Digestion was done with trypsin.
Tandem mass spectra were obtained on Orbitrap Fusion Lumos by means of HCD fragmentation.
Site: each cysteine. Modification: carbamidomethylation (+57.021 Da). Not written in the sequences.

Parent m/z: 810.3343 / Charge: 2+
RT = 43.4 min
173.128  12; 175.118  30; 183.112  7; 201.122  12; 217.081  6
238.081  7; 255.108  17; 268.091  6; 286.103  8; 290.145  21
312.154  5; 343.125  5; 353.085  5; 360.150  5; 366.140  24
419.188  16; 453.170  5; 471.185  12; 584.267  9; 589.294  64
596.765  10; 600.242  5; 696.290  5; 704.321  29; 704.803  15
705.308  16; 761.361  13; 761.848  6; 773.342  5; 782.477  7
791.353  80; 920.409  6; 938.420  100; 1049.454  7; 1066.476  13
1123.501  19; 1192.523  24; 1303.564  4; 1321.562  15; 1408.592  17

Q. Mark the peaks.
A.
175.118 y1 +R
290.145 y2 +D
419.188 y3 +E
589.294 y5 +GL
704.321 y6 +D
791.353 y7 +S
938.420 y8 +F
1066.476 y9 +Q
1123.501 y10 +G
201.122 b2 +IS
773.342 y7-18
920.409 y8-18
1049.454 y9-17
1192.523 y11-98
596.765 y11-98^2
1321.562 y12-98
1408.592 y13-98
704.803 y13-98^2
183.112 b2-18
312.154 b3-18
584.267 b6-98
173.128 a2
217.081 internal SE
353.085 internal S(ph)GQ
705.308 y13-98^2 iso1

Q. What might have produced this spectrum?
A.
  ISES(ph)GQFSDGLEDR | high, 99%

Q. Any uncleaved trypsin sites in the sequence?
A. Missed sites: 0.

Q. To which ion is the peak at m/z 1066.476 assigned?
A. The peak at m/z 1066.476 is assigned to y9, which represents the last 9 residues (QFSDGLEDR), charge 1+.

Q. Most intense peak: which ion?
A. m/z: 938.420 | Ion: y8 | Description: the last 8 residues (FSDGLEDR), charge 1+

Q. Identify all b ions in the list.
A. b2.